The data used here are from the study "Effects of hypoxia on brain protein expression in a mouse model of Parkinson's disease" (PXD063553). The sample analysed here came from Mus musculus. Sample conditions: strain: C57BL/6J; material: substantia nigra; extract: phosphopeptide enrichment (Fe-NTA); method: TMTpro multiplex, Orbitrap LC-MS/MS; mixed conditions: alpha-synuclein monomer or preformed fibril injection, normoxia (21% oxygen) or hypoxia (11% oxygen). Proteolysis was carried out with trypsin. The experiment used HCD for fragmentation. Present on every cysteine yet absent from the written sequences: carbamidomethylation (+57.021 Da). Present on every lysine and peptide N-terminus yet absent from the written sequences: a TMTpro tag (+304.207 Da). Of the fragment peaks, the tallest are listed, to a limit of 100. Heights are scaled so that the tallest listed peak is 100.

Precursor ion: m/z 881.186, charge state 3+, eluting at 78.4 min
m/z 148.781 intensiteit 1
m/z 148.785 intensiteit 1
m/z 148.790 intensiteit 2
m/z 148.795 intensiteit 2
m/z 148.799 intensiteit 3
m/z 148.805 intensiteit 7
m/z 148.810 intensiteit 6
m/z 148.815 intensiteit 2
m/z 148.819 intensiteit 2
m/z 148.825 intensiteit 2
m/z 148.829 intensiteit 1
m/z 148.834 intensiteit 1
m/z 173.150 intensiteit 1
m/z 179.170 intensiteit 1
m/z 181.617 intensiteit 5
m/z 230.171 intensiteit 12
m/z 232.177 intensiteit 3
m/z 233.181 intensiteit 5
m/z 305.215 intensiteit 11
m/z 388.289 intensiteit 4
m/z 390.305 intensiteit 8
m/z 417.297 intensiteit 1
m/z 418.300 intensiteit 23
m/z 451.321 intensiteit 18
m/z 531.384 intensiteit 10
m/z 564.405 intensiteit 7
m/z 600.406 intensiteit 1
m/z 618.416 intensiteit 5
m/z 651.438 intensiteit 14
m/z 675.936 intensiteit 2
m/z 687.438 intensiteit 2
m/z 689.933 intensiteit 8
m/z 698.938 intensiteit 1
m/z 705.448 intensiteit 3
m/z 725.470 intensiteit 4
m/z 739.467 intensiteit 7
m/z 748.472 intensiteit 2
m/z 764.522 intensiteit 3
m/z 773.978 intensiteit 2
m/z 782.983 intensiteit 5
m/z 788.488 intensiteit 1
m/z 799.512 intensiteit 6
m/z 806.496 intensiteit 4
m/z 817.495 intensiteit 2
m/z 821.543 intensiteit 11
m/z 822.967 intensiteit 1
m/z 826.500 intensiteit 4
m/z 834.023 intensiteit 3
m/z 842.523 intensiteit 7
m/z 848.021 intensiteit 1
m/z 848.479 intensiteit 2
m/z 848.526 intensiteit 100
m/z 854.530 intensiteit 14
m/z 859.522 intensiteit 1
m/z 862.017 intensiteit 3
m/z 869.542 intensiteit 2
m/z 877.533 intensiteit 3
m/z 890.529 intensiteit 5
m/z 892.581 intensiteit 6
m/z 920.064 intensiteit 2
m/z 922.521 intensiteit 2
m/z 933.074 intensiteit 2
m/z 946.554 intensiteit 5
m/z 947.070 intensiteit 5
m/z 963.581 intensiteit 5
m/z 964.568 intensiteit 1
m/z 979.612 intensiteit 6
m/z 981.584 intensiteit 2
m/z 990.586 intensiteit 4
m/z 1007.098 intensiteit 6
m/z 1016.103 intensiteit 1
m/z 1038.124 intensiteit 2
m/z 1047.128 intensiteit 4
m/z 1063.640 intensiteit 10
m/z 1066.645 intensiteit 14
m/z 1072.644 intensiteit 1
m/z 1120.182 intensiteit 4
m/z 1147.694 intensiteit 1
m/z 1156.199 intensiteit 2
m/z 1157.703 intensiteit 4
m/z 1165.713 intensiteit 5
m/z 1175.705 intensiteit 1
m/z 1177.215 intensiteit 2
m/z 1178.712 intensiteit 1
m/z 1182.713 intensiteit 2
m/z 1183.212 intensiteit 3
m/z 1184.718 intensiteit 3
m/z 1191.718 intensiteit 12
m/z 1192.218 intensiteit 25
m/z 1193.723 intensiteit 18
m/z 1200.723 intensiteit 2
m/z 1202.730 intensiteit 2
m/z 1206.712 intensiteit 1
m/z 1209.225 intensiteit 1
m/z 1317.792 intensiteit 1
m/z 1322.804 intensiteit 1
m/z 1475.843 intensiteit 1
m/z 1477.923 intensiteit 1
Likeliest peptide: ILSSTAS(ph)KVSSAGLSLK (prob. 0.99)
Molecular formula: C95[13C]21H205N22[15N]6O37P
Calculated mass: 2640.5285 Da
Cleavages seen: 16 of 16
Precursor neutral mass: 2640.536 Da
Residues whose order the peaks leave open: none
Marked peaks: {"prec-H3PO4+++": 848.526, "b1+": 418.300, "y1+": 451.321, "y3+": 651.438, "y8+": 1066.645, "whole tag": 305.215, "y5+": 821.543, "b2+": 531.384, "y16-H3PO4++": 1063.640, "a1+": 390.305, "b8-H3PO4++": 689.933, "b9-H3PO4++": 739.467, "y2+": 564.405, "y15-H3PO4++": 1007.098, "y7+": 979.612, "y10++": 799.512, "y6+": 892.581, "b3+": 618.416, "b14-H3PO4++": 947.070, "b13-H3PO4++": 890.529, "y9+": 1165.713, "y14-H3PO4++": 963.581, "b7-H3PO4+": 946.554, "b10-H3PO4++": 782.983, "b11-H3PO4++": 826.500, "b16-H3PO4++": 1047.128, "b5+": 806.496, "b15-H3PO4++": 990.586, "b6+": 877.533, "b4+": 705.448, "y4+": 764.522, "y11-H3PO4++": 834.023, "b12-H3PO4++": 862.017, "y13-H3PO4++": 920.064, "y12-H3PO4++": 869.542, "b4-H2O+": 687.438, "y9-H2O+": 1147.694, "b9-H3PO4+": 1477.923, "b5-H2O+": 788.488, "b3-H2O+": 600.406, "b6-H2O+": 859.522, "b10-H2O++": 822.967}